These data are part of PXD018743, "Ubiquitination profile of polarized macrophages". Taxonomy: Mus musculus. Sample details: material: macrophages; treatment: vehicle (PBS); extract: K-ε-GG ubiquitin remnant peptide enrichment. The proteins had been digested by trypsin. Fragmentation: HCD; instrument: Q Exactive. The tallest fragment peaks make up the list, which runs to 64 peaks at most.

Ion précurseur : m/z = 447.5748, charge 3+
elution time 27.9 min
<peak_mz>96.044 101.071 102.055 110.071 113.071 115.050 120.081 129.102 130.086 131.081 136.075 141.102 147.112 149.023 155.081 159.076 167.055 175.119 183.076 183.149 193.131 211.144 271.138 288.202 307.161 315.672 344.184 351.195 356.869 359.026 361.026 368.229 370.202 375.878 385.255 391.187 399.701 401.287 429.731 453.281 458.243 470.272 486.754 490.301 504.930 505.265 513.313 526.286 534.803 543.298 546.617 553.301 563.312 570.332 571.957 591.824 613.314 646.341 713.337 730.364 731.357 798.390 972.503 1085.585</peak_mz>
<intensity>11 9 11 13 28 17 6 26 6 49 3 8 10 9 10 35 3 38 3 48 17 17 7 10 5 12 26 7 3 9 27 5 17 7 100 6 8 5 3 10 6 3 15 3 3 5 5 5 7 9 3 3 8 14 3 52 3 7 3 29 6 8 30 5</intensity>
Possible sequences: {"GTPIK[+114.0429]C[+57.0215]GQPIR": "99%"}
Mods: a diglycine remnant of ubiquitin on K5 and carbamidomethylation on C6
Monoisotopic mass: 1339.7031 Da
Mass error: -0.4 ppm
Matched intensity: 58%
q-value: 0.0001
Neutral mass: 1339.703 Da
Fragment assignments: 101.07: Q immonium, 131.08: a2+, 159.08: b2+, 175.12: y1+, 183.15: PI-CO internal, 193.13: y3++, 211.14: PI internal, 288.20: y2+, 368.23: y3-NH3+, 385.26: y3+, 453.28: PIK[+114.0429] internal, 486.75: y7++, 513.31: y4+, 543.30: y8++, 570.33: y5+, 591.82: y9++, 613.31: PIK[+114.0429]C[+57.0215] internal, 713.34: y6-NH3+, 730.36: y6+, 798.39: PIK[+114.0429]C[+57.0215]GQ internal, 972.50: y7+, 1085.59: y8+